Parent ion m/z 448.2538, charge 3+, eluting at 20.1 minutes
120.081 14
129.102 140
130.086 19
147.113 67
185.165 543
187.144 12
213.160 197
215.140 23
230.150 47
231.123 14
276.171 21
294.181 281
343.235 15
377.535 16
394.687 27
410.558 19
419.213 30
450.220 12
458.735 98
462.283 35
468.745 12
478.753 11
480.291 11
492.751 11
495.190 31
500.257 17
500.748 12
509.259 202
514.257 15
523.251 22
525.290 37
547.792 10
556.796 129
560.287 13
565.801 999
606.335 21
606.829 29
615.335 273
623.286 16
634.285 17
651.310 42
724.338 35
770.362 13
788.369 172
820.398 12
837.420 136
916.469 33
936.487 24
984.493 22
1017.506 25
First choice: LVLTKHQNDFK, 0.99
PTMs: none
Chemical formula: C61H99N17O17
Calculated mass: 1341.7405 Da
Precursor error: -0.7 ppm
Explained intensity: 89%
Observed mass: 1341.740 Da
Residues the ladder does not order: N8-D9
Ions assigned:
m/z 565.801: y9++
m/z 185.165: a2+
m/z 294.181: y2+
m/z 615.335: y10++
m/z 509.259: y8++
m/z 213.160: b2+
m/z 788.369: y6+
m/z 129.102: y1-H2O+
m/z 556.796: y9-H2O++
m/z 458.735: y7++
m/z 147.113: y1+
m/z 230.150: int(TK)
m/z 651.310: y5+
m/z 525.290: b9++
m/z 916.469: y7+
m/z 495.190: int(HQND)
m/z 394.687: y6++
m/z 1017.506: y8+
m/z 215.140: int(LT)
m/z 523.251: y4+
m/z 276.171: y2-H2O+
m/z 606.335: y10-H2O++
m/z 410.558: y10+++
m/z 130.086: y1-NH3+
m/z 500.257: y8-H2O++
m/z 634.285: y5-NH3+
m/z 377.535: y9+++
m/z 343.235: int(LTK)
m/z 120.081: Imm-F
m/z 770.362: y6-H2O+
m/z 187.144: int(LT-CO)
m/z 500.748: y8-NH3++
m/z 450.220: y7-NH3++
m/z 480.291: int(LTKH)

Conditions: The sample: run type: standard. Acquired with HCD fragmentation. No biological sample was used; the peptides were synthesised.